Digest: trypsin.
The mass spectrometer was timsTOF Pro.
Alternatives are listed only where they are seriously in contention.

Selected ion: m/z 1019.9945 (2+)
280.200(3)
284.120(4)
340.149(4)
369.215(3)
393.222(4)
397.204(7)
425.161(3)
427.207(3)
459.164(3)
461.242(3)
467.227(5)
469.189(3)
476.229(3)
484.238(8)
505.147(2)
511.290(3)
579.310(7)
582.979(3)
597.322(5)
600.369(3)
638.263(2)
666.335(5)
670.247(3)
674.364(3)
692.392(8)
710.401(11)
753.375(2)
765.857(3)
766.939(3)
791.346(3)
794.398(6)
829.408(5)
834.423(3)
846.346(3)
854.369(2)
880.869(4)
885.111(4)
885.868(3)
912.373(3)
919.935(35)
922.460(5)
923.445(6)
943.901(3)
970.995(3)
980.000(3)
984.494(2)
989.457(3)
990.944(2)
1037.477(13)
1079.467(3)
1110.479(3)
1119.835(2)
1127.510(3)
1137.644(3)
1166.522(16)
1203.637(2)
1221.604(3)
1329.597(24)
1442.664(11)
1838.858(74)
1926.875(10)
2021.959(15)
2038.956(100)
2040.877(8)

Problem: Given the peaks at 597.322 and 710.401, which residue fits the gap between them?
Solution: They sit 113.079 apart, and that matches leucine or isoleucine (L/I) (residue mass 113.084).

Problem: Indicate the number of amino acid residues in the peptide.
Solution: A total of 17 residues.

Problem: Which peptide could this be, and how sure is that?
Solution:
1. SLPADILYEDQQC[Carbamidomethyl]LAFR	very high, 99%

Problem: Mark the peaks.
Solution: y15 = 1838.858, y15++ = 919.935, y10 = 1329.597, y9 = 1166.522, y8 = 1037.477, b7 = 710.401, y11 = 1442.664, b5 = 484.238, b7-H2O = 692.392, int LPAD = 397.204, b6-H2O = 579.310, y6 = 794.398, y5 = 666.335, b6 = 597.322, y7 = 922.460, y3 = 393.222, int PAD = 284.120, b4 = 369.215, b9-H2O = 984.494

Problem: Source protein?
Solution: Adenosine 5'-monophosphoramidase HINT2 (HINT2, Q8SQ21), residues 63 to 79.